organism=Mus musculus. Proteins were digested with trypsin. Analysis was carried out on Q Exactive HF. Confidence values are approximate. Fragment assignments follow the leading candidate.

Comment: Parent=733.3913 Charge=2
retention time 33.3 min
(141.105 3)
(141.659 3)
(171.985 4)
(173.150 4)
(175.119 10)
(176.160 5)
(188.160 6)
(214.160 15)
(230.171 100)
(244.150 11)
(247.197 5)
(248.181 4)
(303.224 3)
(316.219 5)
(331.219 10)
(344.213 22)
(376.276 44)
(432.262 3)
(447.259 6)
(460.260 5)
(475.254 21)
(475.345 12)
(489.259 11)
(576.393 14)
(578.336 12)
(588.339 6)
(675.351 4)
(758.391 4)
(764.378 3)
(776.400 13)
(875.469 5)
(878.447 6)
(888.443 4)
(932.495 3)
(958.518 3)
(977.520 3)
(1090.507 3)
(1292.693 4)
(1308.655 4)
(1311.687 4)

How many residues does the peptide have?
The peptide has 9 residues.

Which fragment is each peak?
376.276 y1 +K[TMT6plex]
578.336 y3 +SD
878.447 y6 +GQD
344.213 b1 +[TMT6plex]-N
475.254 b2 +M
588.339 b3 +I
888.443 b6 +GQD
1090.507 b8 +SD
675.351 y4-H2O
316.219 a1
447.259 a2
230.171 intact tag

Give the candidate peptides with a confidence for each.
[TMT6plex]-NMIGQDSDK[TMT6plex]
Estimated confidence: 98%

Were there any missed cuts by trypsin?
None were missed.